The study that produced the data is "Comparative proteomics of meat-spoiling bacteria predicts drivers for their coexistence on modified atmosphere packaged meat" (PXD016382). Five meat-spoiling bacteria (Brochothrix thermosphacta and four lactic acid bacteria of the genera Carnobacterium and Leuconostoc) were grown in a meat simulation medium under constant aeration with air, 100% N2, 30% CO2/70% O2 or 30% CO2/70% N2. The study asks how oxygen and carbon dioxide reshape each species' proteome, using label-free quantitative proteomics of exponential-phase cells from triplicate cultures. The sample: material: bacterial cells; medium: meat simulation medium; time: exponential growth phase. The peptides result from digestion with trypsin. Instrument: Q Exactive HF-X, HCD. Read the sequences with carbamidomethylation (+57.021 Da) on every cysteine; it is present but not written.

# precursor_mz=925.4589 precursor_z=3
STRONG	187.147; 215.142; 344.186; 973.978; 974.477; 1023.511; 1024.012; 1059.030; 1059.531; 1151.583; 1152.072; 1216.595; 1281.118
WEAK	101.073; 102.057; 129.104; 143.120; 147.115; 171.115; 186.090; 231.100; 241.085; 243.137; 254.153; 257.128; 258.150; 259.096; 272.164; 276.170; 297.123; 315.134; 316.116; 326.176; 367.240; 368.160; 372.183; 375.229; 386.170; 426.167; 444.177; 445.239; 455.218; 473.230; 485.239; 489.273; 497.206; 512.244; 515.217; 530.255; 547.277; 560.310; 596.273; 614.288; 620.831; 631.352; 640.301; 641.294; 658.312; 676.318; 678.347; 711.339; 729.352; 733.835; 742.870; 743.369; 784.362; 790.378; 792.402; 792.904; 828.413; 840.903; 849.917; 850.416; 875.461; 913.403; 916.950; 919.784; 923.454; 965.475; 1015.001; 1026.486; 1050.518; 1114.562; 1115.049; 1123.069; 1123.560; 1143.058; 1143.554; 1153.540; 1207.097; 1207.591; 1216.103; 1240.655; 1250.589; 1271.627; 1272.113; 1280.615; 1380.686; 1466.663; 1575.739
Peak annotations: y1 147.115, y3 375.229, y4 489.273, y5 560.310, y6 631.352, y12 1240.655, y12^2+ 620.831, y13^2+ 678.347, y14^2+ 742.870, y15^2+ 792.402, y16^2+ 849.917, y17^2+ 923.454, y18^2+ 973.978, y19^2+ 1023.511, y20^2+ 1059.030, y21^2+ 1123.069, y23^2+ 1216.103, y24^2+ 1280.615, b2 215.142, b3 344.186, b4 473.230, b5 530.255, b6 658.312, b7 729.352, b8 828.413, b22^2+ 1143.554, y1-H2O 129.104, y2-H2O 258.150, y19-NH3^2+ 1015.001, y20-NH3^2+ 1050.518, y22-NH3^2+ 1143.058, y23-H2O^2+ 1207.097, y24-NH3^2+ 1272.113, b3-H2O 326.176, b4-H2O 455.218, b5-H2O 512.244, b6-H2O 640.301, b7-H2O 711.339, a2 187.147, precursor-NH3^3+ 919.784, internal AV-CO 143.120, internal AV 171.115, internal GQ 186.090, internal EE-CO 231.100, internal EE-H2O 241.085, internal LE 243.137, internal AVT-H2O 254.153, internal GQA 257.128, internal EE 259.096, internal AVT 272.164, internal EGQ-H2O 297.123, internal EGQ 315.134, internal EEG 316.116, internal LEE 372.183, internal EGQA 386.170, internal EEGQ 444.177, imm. Q 101.073, imm. E 102.057, y14^2+ M+1 743.369, y15^2+ M+1 792.904, y16^2+ M+1 850.416, y18^2+ M+1 974.477, y19^2+ M+1 1024.012, y20^2+ M+1 1059.531, y23-H2O^2+ M+1 1207.591, y23^2+ M+1 1216.595, y24^2+ M+1 1281.118
Peptide candidates:
* TLEEGQAVTFDVEDGNRGPQAANVEK | 0.99
Modified residues: none | Molecular formula: C116H184N34O45 | Calculated mass: 2773.3155 Da | Precursor mass error: +14.2 ppm | Share of listed intensity explained: 80% | Protein's organism: Carnobacterium maltaromaticum | Observed mass: 2773.355 Da